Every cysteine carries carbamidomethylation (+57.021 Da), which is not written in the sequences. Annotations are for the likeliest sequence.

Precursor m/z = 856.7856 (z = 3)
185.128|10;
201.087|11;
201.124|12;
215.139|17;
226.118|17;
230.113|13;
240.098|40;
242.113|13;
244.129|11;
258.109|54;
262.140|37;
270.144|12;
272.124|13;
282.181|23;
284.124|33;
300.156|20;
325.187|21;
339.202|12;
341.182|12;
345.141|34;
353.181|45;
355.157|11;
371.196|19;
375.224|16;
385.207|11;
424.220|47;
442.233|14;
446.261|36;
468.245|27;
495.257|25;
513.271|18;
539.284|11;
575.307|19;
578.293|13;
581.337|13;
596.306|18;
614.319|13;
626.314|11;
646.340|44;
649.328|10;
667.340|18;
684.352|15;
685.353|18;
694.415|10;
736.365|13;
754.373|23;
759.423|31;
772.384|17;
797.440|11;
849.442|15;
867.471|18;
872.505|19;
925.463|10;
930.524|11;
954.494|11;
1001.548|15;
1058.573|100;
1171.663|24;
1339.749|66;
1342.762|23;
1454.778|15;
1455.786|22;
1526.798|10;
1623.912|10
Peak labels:
int IA 185.128
int AE 201.087
int SI 201.124
a2 230.113
b2-H2O 240.098
y2-H2O 244.129
b2 258.109
y2 262.140
int AEA 272.124
int PAI 282.181
int ADP 284.124
int IGE 300.156
int PAIG 339.202
int SAAD 345.141
b3-H2O 353.181
b3 371.196
y3 375.224
int IAEA 385.207
b4-H2O 424.220
b4 442.233
y4 446.261
int PAIGE 468.245
b5-H2O 495.257
b5 513.271
y5 575.307
b6-H2O 596.306
b6 614.319
y6 646.340
b7-H2O 667.340
b7 685.353
b8-H2O 754.373
y7 759.423
b8 772.384
b9-H2O 867.471
y8 872.505
b10-H2O 954.494
y9 1001.548
y10 1058.573
y11 1171.663
y13 1339.749
y14 1454.778
y14 M+1 1455.786
Suggested sequence: EQIAATASISAADPAIGELIAEAIDK
Estimated confidence: 99%
Modifications: none
Molecular formula: C111H186N28O41
Mass error: +0.8 ppm
Matched intensity: 79%
Bonds covered: 19 of 25
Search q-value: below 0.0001
Observed mass: 2567.335 Da
Residues whose order the peaks leave open: E1-Q2, I9-A12, P14-A15, D25-K26

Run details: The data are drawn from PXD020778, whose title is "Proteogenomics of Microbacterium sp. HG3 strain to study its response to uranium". The material is from Microbacterium sp. Sample conditions: strain: HG3. Digestion of the proteins employed trypsin. Recorded on Q Exactive HF.